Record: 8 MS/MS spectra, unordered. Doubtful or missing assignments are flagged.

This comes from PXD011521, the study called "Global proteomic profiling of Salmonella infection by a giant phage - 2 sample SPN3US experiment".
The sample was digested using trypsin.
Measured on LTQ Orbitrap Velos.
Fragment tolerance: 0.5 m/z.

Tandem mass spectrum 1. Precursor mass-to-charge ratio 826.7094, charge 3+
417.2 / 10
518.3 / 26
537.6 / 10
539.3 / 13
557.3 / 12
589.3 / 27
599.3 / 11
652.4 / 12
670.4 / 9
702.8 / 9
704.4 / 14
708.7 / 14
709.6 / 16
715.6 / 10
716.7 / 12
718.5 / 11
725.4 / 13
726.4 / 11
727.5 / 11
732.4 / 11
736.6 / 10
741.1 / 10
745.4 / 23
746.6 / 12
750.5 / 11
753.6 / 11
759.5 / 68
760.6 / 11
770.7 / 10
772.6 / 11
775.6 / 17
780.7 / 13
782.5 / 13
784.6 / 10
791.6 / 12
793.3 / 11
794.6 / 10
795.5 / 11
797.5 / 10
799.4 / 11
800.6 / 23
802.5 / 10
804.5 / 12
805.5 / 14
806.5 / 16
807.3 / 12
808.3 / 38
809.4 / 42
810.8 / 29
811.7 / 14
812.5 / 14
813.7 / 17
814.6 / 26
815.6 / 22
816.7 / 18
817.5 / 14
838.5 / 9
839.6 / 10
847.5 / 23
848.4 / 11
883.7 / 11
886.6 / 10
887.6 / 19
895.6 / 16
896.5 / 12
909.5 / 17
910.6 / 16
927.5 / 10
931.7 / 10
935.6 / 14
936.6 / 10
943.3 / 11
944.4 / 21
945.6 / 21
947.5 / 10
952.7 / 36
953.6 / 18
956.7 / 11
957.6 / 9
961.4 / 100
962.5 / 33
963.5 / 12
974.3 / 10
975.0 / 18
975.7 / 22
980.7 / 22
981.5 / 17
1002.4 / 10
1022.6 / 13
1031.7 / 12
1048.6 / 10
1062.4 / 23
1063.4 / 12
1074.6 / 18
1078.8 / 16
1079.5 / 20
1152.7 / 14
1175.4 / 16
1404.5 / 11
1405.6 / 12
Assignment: no confident match

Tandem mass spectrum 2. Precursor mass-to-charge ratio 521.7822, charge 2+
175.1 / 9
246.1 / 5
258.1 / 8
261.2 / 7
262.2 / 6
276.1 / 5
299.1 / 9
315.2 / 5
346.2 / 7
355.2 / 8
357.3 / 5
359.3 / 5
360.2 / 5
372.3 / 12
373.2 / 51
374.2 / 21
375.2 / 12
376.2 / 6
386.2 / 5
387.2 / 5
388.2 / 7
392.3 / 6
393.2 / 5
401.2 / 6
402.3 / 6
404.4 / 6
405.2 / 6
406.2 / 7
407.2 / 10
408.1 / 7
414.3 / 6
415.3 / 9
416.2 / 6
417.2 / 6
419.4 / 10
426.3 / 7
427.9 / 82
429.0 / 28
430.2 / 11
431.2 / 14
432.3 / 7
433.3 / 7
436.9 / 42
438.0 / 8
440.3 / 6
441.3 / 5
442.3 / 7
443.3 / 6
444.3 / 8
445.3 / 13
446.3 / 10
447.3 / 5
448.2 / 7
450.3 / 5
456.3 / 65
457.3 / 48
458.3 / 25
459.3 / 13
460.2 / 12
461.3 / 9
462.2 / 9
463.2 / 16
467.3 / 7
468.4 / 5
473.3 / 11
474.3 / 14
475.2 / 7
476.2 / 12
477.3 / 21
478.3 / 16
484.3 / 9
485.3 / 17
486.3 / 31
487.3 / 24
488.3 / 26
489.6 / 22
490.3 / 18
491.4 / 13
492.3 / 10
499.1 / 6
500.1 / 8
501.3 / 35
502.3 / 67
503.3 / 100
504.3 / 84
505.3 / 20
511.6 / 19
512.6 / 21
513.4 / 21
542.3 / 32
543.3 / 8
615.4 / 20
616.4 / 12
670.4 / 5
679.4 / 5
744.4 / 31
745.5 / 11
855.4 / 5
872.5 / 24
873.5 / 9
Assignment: AVQQ[+0.9840]NKPTR
How sure: about even
Alternatives: AVQQN[+0.9840]KPTR (about even)
Positional isomers that this scan does not fully resolve.
Fragment annotation (best match):
y1	175.1
y2	276.1
b3	299.1
y3-H2O	355.2
y3	373.2
y7^2+	436.9
y4-NH3	484.3
y8^2+	486.3
y4	501.3
b5	542.3
b5 iso1	543.3
y5	615.4
b6	670.4
y6	744.4
y6 iso1	745.5
y7-NH3	855.4
y7	872.5
y7 iso1	873.5

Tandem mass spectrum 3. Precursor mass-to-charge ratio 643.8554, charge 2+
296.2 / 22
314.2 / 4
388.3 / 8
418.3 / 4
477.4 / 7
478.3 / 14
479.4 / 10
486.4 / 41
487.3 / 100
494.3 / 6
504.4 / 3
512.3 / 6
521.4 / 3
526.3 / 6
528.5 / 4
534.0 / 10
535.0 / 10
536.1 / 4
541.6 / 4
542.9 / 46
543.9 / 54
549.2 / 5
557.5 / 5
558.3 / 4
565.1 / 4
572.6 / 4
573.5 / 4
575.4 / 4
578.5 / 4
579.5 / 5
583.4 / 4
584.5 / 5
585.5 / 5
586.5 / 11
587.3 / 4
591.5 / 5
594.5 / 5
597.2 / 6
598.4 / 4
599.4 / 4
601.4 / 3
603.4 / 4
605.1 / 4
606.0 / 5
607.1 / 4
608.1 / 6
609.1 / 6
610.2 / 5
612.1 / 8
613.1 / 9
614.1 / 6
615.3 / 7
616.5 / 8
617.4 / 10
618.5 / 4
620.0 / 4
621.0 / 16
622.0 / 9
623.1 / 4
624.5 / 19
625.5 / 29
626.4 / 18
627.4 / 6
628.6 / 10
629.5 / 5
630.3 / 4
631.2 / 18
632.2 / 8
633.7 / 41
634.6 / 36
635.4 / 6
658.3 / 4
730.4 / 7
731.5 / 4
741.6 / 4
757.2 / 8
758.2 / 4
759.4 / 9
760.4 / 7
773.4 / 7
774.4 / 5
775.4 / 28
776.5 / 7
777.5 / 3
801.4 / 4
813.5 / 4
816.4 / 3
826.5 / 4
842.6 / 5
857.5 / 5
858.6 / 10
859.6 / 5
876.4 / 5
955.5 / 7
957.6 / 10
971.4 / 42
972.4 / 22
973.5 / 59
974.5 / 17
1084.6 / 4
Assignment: ISLPTPIM[+15.9949]SGVR
How sure: more likely than not
Fragment annotation:
b3-H2O	296.2
y7^2+	388.3
y4	418.3
y9^2+	487.3
b5-H2O	494.3
b5	512.3
y10^2+	543.9
y5	565.1
y7	775.4
y7 iso1	776.5
y8	876.4
y9-H2O	955.5
y9	973.5
y9 iso1	974.5

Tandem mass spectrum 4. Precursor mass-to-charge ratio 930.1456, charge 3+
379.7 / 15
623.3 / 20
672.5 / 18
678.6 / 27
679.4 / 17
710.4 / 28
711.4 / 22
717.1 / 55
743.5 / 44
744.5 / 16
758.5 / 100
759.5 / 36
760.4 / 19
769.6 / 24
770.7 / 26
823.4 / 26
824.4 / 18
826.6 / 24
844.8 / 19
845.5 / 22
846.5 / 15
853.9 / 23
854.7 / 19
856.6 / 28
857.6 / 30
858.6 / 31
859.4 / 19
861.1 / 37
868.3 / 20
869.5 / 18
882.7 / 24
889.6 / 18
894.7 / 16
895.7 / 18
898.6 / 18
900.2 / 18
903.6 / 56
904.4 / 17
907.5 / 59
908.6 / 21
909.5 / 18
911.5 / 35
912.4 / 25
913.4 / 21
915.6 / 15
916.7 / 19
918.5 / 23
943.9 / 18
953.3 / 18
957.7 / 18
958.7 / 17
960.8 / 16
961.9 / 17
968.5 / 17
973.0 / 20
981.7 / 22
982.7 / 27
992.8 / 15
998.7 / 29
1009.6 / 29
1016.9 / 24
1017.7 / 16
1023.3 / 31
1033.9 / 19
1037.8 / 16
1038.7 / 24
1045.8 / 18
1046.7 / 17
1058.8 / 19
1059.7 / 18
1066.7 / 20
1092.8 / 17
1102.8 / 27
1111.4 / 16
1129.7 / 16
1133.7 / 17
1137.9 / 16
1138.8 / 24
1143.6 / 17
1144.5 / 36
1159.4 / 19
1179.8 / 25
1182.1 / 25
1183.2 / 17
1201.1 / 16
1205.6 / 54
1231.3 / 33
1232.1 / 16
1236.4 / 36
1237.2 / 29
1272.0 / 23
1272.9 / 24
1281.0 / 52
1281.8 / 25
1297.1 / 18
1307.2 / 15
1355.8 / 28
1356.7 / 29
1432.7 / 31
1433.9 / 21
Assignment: NIVGSLLEVGAHNQPESWIAELLAAR at M+1
How sure: about even
Alternatives: NIVGSLLEVGAHN[+0.9840]QPESWIAELLAAR (less likely); NIVGSLLEVGAHNQ[+0.9840]PESWIAELLAAR (less likely)
Fragment annotation (best match):
y6	672.5
b14^2+	717.1
y7	743.5
y7 iso1	744.5
b8	826.6
y8	856.6
y15^2+	868.3
y16^2+	903.6
b9-H2O	907.5
b9-H2O iso1	908.6
y18^2+	981.7
b19^2+	1023.3
b20^2+	1058.8
y20^2+	1102.8
y10	1129.7
y21^2+	1159.4
b22^2+	1179.8
y23^2+	1231.3
b23^2+	1236.4
b24^2+ or y24-H2O^2+	1272.0
y24^2+	1281.0
b25^2+	1307.2
y12	1355.8
y12 iso1	1356.7
b14	1432.7
b14 iso1	1433.9

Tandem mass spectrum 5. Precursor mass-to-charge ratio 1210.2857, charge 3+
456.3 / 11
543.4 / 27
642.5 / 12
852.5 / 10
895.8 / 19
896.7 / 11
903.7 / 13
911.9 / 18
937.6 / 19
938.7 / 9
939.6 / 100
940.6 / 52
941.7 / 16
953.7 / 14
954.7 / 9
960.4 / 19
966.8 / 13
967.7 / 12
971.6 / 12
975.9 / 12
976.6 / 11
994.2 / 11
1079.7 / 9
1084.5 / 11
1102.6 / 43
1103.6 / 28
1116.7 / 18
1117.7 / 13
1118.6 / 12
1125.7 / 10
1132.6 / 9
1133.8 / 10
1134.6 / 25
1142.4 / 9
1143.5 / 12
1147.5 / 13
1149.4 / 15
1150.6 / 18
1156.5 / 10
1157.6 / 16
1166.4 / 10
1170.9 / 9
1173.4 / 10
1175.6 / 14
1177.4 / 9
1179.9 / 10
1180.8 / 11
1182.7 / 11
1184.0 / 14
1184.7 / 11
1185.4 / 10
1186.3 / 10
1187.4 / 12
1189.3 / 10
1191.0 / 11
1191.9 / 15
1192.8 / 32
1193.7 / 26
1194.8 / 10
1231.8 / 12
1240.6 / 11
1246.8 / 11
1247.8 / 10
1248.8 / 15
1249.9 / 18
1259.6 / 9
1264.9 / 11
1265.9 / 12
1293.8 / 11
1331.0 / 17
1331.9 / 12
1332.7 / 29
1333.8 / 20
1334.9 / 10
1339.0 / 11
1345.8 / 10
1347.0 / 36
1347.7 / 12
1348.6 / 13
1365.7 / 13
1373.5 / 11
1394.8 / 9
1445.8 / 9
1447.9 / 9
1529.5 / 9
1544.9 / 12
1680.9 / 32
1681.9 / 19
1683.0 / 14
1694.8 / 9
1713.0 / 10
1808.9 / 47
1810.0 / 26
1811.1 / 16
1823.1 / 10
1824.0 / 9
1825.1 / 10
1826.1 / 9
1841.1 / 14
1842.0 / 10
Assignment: no peptide assigned

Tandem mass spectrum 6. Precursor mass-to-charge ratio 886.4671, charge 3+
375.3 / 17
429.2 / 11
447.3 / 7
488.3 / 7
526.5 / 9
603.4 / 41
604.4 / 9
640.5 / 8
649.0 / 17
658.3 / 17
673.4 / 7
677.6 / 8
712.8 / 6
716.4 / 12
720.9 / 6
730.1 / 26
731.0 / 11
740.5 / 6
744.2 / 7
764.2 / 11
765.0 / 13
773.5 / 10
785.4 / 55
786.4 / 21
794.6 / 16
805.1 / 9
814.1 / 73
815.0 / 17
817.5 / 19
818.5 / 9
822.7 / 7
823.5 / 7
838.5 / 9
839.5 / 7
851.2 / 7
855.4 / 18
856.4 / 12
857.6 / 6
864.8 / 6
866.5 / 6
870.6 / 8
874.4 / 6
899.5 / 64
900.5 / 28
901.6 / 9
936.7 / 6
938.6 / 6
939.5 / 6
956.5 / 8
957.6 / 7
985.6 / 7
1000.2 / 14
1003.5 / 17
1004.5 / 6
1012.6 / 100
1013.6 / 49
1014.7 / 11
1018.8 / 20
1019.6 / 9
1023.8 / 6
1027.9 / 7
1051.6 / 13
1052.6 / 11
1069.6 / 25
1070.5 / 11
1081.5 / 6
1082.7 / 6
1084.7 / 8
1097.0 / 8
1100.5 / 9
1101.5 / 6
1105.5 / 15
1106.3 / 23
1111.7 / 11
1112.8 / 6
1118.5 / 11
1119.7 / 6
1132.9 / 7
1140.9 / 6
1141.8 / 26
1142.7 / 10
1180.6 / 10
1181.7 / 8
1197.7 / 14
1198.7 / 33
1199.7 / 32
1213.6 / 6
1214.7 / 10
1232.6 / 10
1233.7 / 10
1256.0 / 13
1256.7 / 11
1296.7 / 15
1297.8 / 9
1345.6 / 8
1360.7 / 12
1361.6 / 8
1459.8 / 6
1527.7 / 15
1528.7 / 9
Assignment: LFSVPNPGAAEDFLSVIN[+0.9840]PESLVIK
How sure: more likely than not
Alternatives: LFSVPN[+0.9840]PGAAEDFLSVINPESLVIK (less likely)
Positional isomers that this scan does not fully resolve.
Fragment annotation (best match):
b4-H2O	429.2
b4	447.3
b6	658.3
b13^2+	673.4
b14-H2O^2+	720.9
b15^2+	773.5
y7	785.4
y7 iso1	786.4
b16-H2O^2+	814.1
b17-H2O^2+	870.6
y8	900.5
y8 iso1	901.6
b19^2+	985.6
y9	1013.6
y9 iso1	1014.7
y21^2+	1106.3
b12 or y23^2+	1198.7
b13	1345.6
y13	1459.8
b15-H2O	1527.7
b15-H2O iso1	1528.7

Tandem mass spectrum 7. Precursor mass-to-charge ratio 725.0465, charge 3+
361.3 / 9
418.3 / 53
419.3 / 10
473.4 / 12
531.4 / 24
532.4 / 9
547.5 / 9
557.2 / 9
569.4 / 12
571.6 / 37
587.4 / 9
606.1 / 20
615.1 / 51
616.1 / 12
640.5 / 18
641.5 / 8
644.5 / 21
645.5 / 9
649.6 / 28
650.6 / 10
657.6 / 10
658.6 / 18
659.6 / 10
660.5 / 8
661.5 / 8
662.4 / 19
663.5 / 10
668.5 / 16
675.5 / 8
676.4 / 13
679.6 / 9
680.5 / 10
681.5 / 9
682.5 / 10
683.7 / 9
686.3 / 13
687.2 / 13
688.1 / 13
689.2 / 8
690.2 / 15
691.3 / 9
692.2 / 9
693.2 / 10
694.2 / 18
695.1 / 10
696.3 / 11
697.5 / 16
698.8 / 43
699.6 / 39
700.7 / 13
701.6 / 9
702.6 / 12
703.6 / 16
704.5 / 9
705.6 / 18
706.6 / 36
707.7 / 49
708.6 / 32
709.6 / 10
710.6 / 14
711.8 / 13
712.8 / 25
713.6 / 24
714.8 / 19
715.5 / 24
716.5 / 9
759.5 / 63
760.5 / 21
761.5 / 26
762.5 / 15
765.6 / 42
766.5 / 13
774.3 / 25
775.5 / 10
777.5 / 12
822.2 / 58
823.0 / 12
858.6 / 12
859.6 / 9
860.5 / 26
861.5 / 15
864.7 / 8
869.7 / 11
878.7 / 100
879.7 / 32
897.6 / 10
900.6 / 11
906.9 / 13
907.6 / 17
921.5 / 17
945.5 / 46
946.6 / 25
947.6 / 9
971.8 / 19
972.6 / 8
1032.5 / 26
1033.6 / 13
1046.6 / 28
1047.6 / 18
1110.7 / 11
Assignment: LFIHHQ[+0.9840]PAPVSSVDLLGEGR
How sure: highly likely
Fragment annotation:
y3	361.3
y4	418.3
y4 iso1	419.3
b8^2+ or y9^2+	473.4
y5	531.4
y5 iso1	532.4
b10^2+	571.6
y12^2+ or b11^2+	615.1
y6	644.5
y6 iso1	645.5
b12^2+	658.6
y14^2+	698.8
y7	759.5
y7 iso1	760.5
b14^2+	765.6
b6	777.5
b15^2+	822.2
b16^2+	878.7
y17^2+	900.6
y9 or b8	945.5
b18^2+	971.8
y10	1032.5
y10 iso1	1033.6

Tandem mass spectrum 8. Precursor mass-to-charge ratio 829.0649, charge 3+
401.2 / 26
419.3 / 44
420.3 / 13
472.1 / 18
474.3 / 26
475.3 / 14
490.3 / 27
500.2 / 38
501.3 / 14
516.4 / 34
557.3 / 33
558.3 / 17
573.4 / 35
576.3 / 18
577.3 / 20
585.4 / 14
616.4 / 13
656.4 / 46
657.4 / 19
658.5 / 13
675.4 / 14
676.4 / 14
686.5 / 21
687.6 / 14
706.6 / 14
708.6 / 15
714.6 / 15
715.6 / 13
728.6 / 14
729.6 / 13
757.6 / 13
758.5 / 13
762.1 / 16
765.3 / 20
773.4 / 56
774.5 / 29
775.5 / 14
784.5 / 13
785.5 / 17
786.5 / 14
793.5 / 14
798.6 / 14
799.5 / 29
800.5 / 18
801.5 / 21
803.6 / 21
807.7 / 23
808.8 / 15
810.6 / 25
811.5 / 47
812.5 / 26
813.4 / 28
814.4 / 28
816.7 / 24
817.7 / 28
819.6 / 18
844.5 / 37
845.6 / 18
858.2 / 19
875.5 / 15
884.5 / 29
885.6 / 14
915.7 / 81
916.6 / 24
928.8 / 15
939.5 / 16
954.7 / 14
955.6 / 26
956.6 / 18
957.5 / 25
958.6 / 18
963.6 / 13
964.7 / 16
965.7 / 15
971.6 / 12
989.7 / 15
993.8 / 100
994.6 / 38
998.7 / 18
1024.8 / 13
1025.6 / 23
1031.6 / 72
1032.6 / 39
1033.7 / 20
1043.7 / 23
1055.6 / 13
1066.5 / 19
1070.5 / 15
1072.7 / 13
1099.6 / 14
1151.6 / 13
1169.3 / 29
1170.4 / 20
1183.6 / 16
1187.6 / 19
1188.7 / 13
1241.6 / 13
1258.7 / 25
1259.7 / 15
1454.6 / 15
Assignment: C[+57.0215]EQ[-17.0265]VGVDSVLVADVPVEESAPFR
How sure: more likely than not
Fragment annotation:
b3	401.2
y3	419.3
y3 iso1	420.3
y4	490.3
b4	500.2
b4 iso1	501.3
y9^2+	516.4
b5	557.3
y5	577.3
b11^2+	585.4
b6	656.4
b6 iso1	657.4
y13^2+	708.6
y15^2+	814.4
y16^2+	858.2
y17^2+	915.7
b9	957.5
b9 iso1	958.6
y19^2+	993.8
b19^2+	998.7
y9	1031.6
y9 iso1	1032.6
b10	1070.5
b11-H2O	1151.6